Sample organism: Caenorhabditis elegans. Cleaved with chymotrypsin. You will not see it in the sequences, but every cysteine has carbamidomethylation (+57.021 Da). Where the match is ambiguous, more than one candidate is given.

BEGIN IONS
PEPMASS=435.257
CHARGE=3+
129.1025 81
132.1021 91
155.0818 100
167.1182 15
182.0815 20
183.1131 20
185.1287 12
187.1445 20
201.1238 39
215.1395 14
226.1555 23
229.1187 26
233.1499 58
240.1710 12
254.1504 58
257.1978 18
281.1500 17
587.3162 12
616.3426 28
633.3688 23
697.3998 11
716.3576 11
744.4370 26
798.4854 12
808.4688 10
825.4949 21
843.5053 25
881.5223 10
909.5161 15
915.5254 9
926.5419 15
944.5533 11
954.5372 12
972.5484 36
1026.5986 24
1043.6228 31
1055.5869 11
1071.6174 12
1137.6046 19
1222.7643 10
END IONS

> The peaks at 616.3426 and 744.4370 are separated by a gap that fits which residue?
Subtraction gives 128.0944, which matches the residue mass of lysine (K) (128.0950).

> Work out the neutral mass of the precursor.
The neutral mass is 1302.749 Da, from (m/z − 1.00728) × 3.

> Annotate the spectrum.
y1 +L	132.1021
y2 +T	233.1499
b2 +KK	257.1978
b2^2	129.1025
b6	616.3426
b7 +K	744.4370
b8 +V	843.5053
b9 +E	972.5484
b10 +V	1071.6174
y2-18	215.1395
b2-17	240.1710
b8-18	825.4949
b9-18	954.5372
a9	944.5533
a10	1043.6228
VT-18 internal	183.1131
VT internal	201.1238
VE internal	229.1187

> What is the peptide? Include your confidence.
{"KKTNGSKVEVTL": 0.99}